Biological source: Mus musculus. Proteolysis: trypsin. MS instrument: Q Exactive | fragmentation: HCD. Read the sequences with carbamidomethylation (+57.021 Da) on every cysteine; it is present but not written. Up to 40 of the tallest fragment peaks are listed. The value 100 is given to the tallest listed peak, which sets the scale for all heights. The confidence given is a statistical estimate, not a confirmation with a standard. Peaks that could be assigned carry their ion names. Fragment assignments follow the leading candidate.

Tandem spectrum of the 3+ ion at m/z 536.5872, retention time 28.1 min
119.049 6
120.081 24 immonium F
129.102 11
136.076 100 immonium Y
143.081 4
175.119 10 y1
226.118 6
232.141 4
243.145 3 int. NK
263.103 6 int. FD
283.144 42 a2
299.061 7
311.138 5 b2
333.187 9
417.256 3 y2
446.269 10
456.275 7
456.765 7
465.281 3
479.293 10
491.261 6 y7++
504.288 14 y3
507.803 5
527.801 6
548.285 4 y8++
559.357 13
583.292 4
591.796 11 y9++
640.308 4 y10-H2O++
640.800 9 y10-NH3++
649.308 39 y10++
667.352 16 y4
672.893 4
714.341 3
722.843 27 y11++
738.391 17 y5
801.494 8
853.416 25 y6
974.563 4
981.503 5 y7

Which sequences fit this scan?
* YFDSNKDAYSK[GG]R (99%)

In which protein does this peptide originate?
Arf-GAP with Rho-GAP domain, ANK repeat and PH domain-containing protein 1 (Arap1, Q4LDD4), residues 361 to 372.

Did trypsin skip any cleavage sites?
The peptide has 1, after K6.

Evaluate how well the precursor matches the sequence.
The error is +1.4 ppm relative to the theoretical m/z of 536.5865.